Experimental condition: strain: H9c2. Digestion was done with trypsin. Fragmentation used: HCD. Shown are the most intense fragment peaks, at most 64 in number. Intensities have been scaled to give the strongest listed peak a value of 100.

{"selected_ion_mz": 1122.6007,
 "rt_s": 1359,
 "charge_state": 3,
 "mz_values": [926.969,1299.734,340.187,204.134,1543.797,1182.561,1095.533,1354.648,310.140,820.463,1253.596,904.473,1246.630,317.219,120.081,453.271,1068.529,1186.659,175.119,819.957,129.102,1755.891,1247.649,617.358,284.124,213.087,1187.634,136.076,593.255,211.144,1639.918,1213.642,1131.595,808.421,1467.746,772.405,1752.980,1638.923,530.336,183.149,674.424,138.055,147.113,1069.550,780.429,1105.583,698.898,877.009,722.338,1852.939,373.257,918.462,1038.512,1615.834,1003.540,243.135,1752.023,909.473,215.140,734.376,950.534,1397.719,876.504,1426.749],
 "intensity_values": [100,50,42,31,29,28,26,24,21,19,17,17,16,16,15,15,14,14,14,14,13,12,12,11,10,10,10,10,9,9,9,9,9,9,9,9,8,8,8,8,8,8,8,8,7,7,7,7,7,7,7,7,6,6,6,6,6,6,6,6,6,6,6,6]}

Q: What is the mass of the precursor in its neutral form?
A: 3364.780 Da, obtained as 3 × (m/z − 1.00728).

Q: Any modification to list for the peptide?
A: None.

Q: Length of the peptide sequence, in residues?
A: 32 residues.

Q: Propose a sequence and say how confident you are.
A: VIEESIHPPAILPLEIFITASGEEYSGGVIGK (confidence 99%)

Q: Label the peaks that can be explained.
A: imm(F) at 120.08, y1-H2O at 129.10, imm(Y) at 136.08, y1 at 147.11, y2 at 204.13, y3 at 317.22, int PLE at 340.19, int LPLE at 453.27, y6 at 530.34, y7 at 617.36, b13^2 at 698.90, y15^2 at 734.38, y8 at 780.43, b7 at 808.42, b15^2 at 819.96, b15^2 iso1 at 820.46, b16^2 at 876.50, b16^2 iso1 at 877.01, y9 at 909.47, y10 at 1038.51, y11 at 1095.53, y12 at 1182.56, b11 at 1186.66, y13 at 1253.60, b12 at 1299.73, y14 at 1354.65, y15 at 1467.75, b15 at 1638.92, b15 iso1 at 1639.92, b16 at 1752.02
Likely also present: QSLILSTSQTTAPDAPPDPTVDQVDDTSIVVR, charge 3, m/z 1122.90; its peaks: y1 at 175.12, y3 at 373.26, y6 at 674.42, y8 at 904.47, y9 at 1003.54, y11 at 1246.63, y14 at 1543.80, y16 at 1755.89, y17 at 1852.94